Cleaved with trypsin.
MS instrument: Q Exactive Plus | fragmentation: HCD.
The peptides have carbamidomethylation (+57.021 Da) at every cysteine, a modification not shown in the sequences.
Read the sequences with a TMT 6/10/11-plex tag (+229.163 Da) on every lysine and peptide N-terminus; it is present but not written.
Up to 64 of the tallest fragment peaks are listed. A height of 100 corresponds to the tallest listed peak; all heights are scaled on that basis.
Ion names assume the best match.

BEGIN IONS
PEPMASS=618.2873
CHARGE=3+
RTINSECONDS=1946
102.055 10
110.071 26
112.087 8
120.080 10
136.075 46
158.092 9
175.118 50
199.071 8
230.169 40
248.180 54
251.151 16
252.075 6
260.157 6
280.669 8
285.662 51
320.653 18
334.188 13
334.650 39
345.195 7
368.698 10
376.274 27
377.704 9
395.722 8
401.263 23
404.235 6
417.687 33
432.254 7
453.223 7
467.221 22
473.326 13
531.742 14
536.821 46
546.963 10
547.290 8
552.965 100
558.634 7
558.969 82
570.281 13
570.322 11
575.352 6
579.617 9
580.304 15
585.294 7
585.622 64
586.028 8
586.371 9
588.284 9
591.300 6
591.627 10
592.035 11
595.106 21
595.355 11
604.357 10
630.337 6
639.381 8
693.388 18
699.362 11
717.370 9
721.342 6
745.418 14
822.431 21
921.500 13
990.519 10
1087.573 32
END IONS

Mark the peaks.
175.12 y1, 467.22 y3, 580.30 y4, 693.39 y5, 822.43 y6, 921.50 y7, 345.20 b1, 251.15 b2++, 334.65 b3++, 158.09 y1-NH3, 990.52 y8-H3PO4, 1087.57 y9-H3PO4, 570.32 b3-H3PO4, 285.66 b3-H3PO4++, 334.19 b4-H3PO4++, 417.69 b5-H3PO4++, 531.74 b7-H3PO4++, 588.28 b8-H3PO4++, 585.62 prec-H3PO4+++, 102.06 imm E, 112.09 imm R-NH3, 136.08 imm Y, 230.17 whole tag

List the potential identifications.
DRS(ph)PS(ph)VEIIYER (0.99)